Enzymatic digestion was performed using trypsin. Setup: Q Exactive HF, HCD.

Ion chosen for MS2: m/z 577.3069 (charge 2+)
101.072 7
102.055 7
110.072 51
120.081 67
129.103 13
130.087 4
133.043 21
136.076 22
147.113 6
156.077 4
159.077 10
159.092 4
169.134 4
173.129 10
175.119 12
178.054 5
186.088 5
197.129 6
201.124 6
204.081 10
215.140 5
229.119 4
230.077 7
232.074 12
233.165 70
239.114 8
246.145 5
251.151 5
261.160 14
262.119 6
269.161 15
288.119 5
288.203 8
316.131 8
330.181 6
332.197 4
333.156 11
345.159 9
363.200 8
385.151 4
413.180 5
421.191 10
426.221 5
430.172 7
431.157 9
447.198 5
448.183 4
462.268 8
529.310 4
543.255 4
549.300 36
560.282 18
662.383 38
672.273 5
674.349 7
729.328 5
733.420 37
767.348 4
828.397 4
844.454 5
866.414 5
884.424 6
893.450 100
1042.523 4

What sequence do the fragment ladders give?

The precursor's neutral mass is 1152.599 Da, given m/z 577.3069 and charge 2+.

The y ladder begins at 19.018 (water plus a proton) and is read from the C-terminus:
y1 175.119: +156.101 = R
y3 363.200: +188.081 = possibly G + M, or S + T
y4 462.268: +99.068 = V
y5 549.300: +87.032 = S
y6 662.383: +113.083 = L/I
y7 733.420: +71.037 = A
y8 893.450: +160.030 = C(+57.02)
From the end of the y ladder to the whole peptide (MH+): 260.16 = possibly F + L/I

b series, reading in from the N-terminus, initial value a proton (1.007):
b2 261.160: +260.153 = possibly F + L/I
b3 421.191: +160.031 = C(+57.02)

Result: <gap 260.153>C(cam)ALSV<gap 188.081>R, incomplete where a mass is shown. Leu and Ile weigh the same, so both are written L.

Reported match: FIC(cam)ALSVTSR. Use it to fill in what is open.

Gap 260.153 -> FI (260.152)
Gap 188.081 -> TS (188.080)
Its calculated mass is 1152.596 Da, and the precursor gives 1152.599.

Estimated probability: 0.99
Peaks accounted for:
y8	893.45
a2	233.17
immonium F	120.08
y6	662.38
y7	733.42
y5	549.30
immonium C(cam)	133.04
b2	261.16
internal-C(cam)A	232.07
y1	175.12
internal-C(cam)A-CO	204.08
b3	421.19
internal-LS-CO	173.13
internal-IC(cam)A	345.16
y3	363.20
y4	462.27
internal-LS	201.12